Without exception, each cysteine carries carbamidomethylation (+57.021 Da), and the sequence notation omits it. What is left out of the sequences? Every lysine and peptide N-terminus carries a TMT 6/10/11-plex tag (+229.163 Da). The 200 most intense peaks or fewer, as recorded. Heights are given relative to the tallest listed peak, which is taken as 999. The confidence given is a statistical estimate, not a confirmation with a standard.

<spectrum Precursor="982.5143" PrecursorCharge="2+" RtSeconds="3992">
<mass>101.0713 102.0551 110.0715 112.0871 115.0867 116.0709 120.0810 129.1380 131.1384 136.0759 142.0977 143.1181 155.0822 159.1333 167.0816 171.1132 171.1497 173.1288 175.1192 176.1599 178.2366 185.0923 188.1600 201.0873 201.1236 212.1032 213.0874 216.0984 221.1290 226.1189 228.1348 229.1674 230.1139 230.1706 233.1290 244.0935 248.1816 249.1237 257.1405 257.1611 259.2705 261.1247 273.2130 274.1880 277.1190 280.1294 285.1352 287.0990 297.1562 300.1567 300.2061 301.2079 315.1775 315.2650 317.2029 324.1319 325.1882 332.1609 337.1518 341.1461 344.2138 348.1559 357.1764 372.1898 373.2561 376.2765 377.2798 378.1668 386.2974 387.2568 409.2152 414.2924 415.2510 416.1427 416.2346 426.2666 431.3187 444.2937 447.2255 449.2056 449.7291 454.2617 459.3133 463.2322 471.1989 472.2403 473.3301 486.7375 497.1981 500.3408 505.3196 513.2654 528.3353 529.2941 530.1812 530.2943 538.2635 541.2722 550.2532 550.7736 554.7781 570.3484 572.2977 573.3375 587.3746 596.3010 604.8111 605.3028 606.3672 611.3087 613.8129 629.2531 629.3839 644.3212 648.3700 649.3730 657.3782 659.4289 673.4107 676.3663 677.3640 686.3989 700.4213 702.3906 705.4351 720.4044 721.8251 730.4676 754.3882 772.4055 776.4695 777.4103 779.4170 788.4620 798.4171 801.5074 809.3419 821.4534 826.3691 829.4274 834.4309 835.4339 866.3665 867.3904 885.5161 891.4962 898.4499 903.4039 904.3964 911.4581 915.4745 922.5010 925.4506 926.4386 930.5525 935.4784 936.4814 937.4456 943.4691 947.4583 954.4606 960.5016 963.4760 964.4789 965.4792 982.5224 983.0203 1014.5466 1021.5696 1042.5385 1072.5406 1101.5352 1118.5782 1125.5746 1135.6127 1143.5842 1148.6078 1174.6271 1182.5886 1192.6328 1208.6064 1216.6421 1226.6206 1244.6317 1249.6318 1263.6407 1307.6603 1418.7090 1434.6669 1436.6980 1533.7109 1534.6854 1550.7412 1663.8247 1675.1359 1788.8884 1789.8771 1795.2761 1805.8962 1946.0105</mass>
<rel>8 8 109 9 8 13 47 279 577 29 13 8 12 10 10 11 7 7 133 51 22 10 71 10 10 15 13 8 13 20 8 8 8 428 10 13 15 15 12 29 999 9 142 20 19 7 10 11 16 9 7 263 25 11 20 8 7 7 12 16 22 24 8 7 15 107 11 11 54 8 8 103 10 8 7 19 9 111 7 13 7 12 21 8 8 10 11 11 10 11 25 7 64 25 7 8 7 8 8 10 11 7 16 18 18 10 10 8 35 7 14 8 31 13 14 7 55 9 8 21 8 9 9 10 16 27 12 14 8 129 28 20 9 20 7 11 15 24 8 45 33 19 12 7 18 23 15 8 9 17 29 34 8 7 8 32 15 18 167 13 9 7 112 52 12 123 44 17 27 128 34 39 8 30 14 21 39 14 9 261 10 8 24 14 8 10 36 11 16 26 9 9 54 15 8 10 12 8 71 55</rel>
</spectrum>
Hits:
  AINEDGNVTTFEAVVR - 99%
Elemental formula: C82[13C]4H139N22[15N]O29
Calculated mass: 1963.0214 Da
Precursor error: -3.7 ppm
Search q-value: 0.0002
Protein: Aconitate hydratase A (citB, P09339)
Neutral mass: 1963.014 Da
Stretches of unproven order: none
Ion assignments: Imm-E 102.0551; Imm-R-NH3 112.0871; Imm-F 120.0810; reporter ion 129.1380; reporter ion 131.1384; int AV-CO 143.1181; int AV 171.1132; int VT-CO 173.1288; y1 175.1192; int EA 201.0873; int VT 201.1236; int NE-CO 216.0984; int TF-CO 221.1290; int IN 228.1348; cleaved tag 230.1706; int NE 244.0935; int TF 249.1237; y2-NH3 257.1611; a1 273.2130; y2 274.1880; int FE 277.1190; int DGN 287.0990; int EAV 300.1567; b1 301.2079; int FEA 348.1559; int INE 357.1764; int GNVT 372.1898; y3 373.2561; int TFE 378.1668; a2 386.2974; b2 414.2924; int NEDG 416.1427; y4 444.2937; int FEAV 447.2255; int TFEA 449.2056; a3 500.3408; b3 528.3353; y5 573.3375; a4 629.3839; b4 657.3782; y6-H2O 702.3906; y6 720.4044; b5-H2O 754.3882; b5 772.4055; y7 821.4534; b6 829.4274; a7 915.4745; y8 922.5010; b7-H2O 925.4506; b7-NH3 926.4386; b7 943.4691; precursor(2+) 982.5224; precursor(2+) isotope 983.0203; a8 1014.5466; y9 1021.5696; b8 1042.5385; y10-NH3 1118.5782; b9-H2O 1125.5746; y10 1135.6127; b9 1143.5842; y11-H2O 1174.6271; y11 1192.6328; a10 1216.6421; b10-H2O 1226.6206; b10 1244.6317; y12 1307.6603; y13 1436.6980; y14-NH3 1533.7109; y14 1550.7412; y15 1663.8247

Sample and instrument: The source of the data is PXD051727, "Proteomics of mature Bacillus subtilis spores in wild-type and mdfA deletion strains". This one is from Bacillus subtilis PY79. Sample details: strain: PY79; material: mature spores; extract: high pH reversed-phase peptide fraction; fraction: 2. Cleavage enzyme: trypsin. Acquisition was done on Orbitrap Fusion.